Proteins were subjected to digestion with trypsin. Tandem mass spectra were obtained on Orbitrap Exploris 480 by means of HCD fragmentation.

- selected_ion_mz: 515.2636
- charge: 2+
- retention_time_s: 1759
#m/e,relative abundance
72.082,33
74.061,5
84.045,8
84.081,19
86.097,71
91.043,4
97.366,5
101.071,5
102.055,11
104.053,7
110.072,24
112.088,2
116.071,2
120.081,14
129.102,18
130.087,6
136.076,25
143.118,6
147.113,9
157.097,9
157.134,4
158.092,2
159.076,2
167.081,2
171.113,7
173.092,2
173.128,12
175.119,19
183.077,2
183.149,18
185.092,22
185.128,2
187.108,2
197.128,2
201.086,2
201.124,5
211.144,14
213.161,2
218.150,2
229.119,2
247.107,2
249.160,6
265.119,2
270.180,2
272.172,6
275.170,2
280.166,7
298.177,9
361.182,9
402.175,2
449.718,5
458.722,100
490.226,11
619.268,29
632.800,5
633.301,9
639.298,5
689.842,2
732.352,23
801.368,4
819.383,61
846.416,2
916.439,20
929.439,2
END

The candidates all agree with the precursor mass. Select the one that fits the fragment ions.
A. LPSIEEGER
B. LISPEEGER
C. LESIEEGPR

It's A: LPSIEEGER. Count the b and y ions that match: 10 for A, 7 for B and 4 for C.

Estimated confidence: secure
Marked peaks: 458.722 y(8)(2+), 86.097 imm. L/I, 819.383 y(7), 619.268 y(5), 732.352 y(6), 185.092 PS internal, 916.439 y(8), 175.119 y(1), 183.149 a(2), 211.144 b(2), 173.128 SI-CO internal, 102.055 imm. E, 490.226 y(4), 298.177 b(3), 361.182 y(3), 157.097 PS-CO internal, 84.045 imm. E-H2O, 280.166 b(3)-H2O, 201.124 SI internal, 449.718 y(8)-H2O(2+), 801.368 y(7)-H2O, 158.092 y(1)-NH3, 167.081 PS-H2O internal, 112.088 imm. R-NH3, 270.180 a(3)